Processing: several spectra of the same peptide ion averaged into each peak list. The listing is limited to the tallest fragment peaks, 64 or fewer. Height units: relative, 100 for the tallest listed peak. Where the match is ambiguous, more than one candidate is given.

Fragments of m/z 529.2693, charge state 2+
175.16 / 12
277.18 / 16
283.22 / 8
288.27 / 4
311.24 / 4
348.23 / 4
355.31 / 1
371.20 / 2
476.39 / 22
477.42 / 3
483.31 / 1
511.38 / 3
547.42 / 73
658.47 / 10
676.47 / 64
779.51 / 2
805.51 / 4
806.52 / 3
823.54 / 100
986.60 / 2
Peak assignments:
  175.16 y1
  288.27 y2
  476.39 y4
  477.42 y4+i
  483.31 a4
  511.38 b4
  547.42 y5
  658.47 y6-H2O
  676.47 y6
  805.51 y7-H2O
  823.54 y7
  986.60 y8
Candidate sequences: {"AYFEASTLR": "99%"}
PTMs: none
Molecular formula: C48H72N12O15
Matched intensity: 88%
Residues the ladder does not order: S6-T7

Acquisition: Sample from Zea mays. Fragment ions were generated by HCD. Low-resolution MS/MS; allow 0.5 m/z on fragment masses.